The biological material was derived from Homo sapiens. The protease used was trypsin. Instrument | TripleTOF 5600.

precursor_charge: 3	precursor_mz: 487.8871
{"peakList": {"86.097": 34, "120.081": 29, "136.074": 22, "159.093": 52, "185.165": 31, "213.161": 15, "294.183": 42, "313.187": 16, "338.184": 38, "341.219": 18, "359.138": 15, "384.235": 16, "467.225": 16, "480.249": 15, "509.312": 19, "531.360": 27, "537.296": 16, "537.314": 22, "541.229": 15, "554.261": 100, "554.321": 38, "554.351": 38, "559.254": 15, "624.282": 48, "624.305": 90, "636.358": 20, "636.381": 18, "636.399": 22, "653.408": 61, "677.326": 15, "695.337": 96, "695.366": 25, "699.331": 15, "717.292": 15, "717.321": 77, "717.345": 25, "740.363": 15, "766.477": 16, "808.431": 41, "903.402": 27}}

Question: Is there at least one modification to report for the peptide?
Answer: No reportable modification.

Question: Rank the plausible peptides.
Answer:
1. DGWSLWYSEYR	99%

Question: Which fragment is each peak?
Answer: imm. L/I 86.097, imm. Y 136.074, imm. W 159.093, y2 338.184, b3 359.138, y3 467.225, y4 554.261, b5 559.254, y5 717.321, y6 903.402

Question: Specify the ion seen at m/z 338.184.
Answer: Peak at m/z 338.184, assigned y2: the last 2 residues (YR), charge 1+.

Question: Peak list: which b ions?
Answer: b3 and b5.

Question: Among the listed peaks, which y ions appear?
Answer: y2, y3, y4, y5 and y6.